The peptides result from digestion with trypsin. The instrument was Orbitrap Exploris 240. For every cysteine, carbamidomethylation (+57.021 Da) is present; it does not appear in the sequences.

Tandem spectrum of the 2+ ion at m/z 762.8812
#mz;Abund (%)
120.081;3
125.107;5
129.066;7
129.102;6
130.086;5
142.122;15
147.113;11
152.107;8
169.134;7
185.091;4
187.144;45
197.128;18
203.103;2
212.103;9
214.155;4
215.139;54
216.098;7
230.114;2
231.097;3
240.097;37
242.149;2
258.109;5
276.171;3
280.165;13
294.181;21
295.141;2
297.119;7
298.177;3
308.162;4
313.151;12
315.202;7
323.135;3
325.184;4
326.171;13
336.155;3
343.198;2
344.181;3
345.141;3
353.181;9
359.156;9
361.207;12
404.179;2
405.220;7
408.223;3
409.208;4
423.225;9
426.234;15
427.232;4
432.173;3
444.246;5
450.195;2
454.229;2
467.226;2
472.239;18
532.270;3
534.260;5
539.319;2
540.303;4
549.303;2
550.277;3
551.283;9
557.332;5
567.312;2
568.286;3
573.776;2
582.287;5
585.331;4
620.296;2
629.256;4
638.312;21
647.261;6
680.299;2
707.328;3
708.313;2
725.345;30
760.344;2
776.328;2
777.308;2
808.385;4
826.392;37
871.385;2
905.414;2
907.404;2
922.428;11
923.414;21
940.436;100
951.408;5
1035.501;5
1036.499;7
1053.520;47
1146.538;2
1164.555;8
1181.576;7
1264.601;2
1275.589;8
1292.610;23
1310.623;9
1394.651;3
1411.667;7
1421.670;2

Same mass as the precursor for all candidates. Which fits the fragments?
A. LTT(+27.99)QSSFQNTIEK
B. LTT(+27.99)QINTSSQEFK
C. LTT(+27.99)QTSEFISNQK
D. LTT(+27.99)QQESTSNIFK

B - LTT(+27.99)QINTSSQEFK. Tally of matched b and y ions: 8 for A, 15 for B, 8 for C and 9 for D.

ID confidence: fairly high
Peak assignments:
- 120.08: Imm-F
- 129.10: y1-18
- 130.09: y1-17
- 147.11: y1
- 187.14: a2
- 197.13: b2-18
- 203.10: int(TT(+27.99)-28)
- 214.16: int(QI-28)
- 215.14: b2
- 216.10: int(NT)
- 230.11: int(T(+27.99)Q-28)
- 231.10: int(TT(+27.99))
- 240.10: int(T(+27.99)Q-18)
- 242.15: int(QI)
- 258.11: int(T(+27.99)Q)
- 276.17: y2-18
- 294.18: y2
- 326.17: b3-18
- 344.18: b3
- 345.14: int(SQE)
- 359.16: int(TT(+27.99)Q)
- 404.18: int(TSSQ)
- 423.23: y3
- 432.17: int(SSQE)
- 444.25: a4
- 454.23: b4-18
- 472.24: b4
- 534.26: y4-17
- 551.28: y4
- 567.31: b5-18
- 582.29: y10-18^2+
- 638.31: y5
- 707.33: y6-18
- 708.31: y6-17
- 725.35: y6
- 808.39: y7-18
- 826.39: y7
- 922.43: y8-18
- 923.41: y8-17
- 940.44: y8
- 1035.50: y9-18
- 1036.50: y9-17
- 1053.52: y9
- 1164.56: y10-17
- 1181.58: y10
- 1292.61: y11-18
- 1310.62: y11
- 1394.65: y12-17
- 1411.67: y12